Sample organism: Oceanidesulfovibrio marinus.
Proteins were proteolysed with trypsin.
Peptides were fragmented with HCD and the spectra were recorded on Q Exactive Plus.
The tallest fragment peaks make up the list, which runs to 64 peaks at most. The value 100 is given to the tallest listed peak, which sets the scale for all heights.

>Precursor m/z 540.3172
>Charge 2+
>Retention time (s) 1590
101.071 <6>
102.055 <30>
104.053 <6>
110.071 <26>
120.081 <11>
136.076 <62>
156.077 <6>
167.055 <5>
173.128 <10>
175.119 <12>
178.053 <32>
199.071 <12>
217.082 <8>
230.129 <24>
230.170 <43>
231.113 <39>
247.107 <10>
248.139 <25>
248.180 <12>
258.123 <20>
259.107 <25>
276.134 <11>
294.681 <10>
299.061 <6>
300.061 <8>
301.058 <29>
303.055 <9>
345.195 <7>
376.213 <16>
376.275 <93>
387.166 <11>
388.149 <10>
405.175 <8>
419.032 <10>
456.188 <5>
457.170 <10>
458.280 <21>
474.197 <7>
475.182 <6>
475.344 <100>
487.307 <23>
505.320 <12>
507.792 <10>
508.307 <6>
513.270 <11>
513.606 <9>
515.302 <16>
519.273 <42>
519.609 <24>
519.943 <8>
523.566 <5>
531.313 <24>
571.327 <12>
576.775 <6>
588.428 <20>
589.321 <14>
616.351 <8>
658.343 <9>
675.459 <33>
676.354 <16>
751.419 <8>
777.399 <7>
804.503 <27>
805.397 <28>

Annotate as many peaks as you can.
376.275 = y1, 475.344 = y2, 588.428 = y3, 675.459 = y4, 804.503 = y5, 276.134 = b2, 405.175 = b3, 258.123 = b2-H2O, 259.107 = b2-NH3, 387.166 = b3-H2O, 388.149 = b3-NH3, 474.197 = b4-H2O, 475.182 = b4-NH3, 101.071 = a1, 248.139 = a2, 531.313 = p-H2O++, 102.055 = E immonium, 120.081 = F immonium, 230.170 = intact tag

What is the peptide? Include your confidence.
QFESIVK[TMT6plex]
Probability: 99%

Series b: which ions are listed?
b2 and b3.